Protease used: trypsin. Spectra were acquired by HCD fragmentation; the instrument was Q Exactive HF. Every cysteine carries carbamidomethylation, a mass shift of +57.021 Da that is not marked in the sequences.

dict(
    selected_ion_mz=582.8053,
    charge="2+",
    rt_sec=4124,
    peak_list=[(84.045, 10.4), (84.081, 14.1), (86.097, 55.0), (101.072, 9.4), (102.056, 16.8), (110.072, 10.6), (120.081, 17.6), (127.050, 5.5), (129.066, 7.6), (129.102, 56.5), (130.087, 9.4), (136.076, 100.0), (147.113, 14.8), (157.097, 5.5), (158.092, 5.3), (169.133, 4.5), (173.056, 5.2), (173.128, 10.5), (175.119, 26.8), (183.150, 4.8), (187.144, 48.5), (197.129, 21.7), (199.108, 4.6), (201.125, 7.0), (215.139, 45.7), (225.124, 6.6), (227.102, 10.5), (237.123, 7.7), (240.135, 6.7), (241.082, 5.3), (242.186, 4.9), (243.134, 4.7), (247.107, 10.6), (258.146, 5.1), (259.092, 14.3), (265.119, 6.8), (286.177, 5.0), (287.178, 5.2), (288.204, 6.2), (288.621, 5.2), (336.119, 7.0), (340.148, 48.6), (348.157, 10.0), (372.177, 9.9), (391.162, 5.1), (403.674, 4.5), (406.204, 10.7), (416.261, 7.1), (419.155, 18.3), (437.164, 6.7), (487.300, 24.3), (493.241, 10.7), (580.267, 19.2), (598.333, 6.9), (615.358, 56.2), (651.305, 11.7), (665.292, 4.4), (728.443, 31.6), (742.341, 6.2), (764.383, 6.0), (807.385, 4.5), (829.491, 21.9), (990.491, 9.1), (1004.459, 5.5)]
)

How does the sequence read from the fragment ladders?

A neutral mass of 1163.596 Da follows from the precursor at m/z 582.8053 with charge 2+.

Beginning at water plus a proton (19.018), read the y ions from the C-terminus:
y1 175.119: +156.101 = R
y2 288.204: +113.085 = L/I
y3 416.261: +128.057 = Q
y4 487.300: +71.039 = A
y5 615.358: +128.058 = Q
y6 728.443: +113.085 = L/I
y7 829.491: +101.048 = T
Last y ion to whole peptide (MH+): 335.11 = a stretch of undetermined residues

b series read N-terminus first; origin at a proton (1.007):
b2 173.056: +172.049 = tentatively D + G, order unknown
b3 336.119: +163.063 = Y
b4 437.164: +101.045 = T
b? 990.491: +553.327 = a stretch of undetermined residues
Beyond the last b ion, up to the whole peptide (MH+, less water): 156.10 = R

Putting the steps together: (172.049 Da)YTLQAQLR. This is not a full sequence. I and L are not distinguished.

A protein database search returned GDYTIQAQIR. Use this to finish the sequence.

172.049 Da is GD, whose residues add up to 172.048.
Its calculated mass is 1163.593 Da, and the precursor gives 1163.596.

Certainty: 99%
Ion assignments:
immonium Q-NH3	84.045
immonium L/I	86.097
immonium Q	101.072
immonium Y	136.076
y1-NH3	158.092
b2	173.056
y1	175.119
int. TI-CO	187.144
int. TI-H2O	197.129
int. TI	215.139
int. YT-CO	237.123
int. YT-H2O	247.107
int. YT	265.119
y2	288.204
b3	336.119
y3	416.261
b4-H2O	419.155
b4	437.164
y4	487.300
y5-NH3	598.333
y5	615.358
y6	728.443
y7	829.491
b9	990.491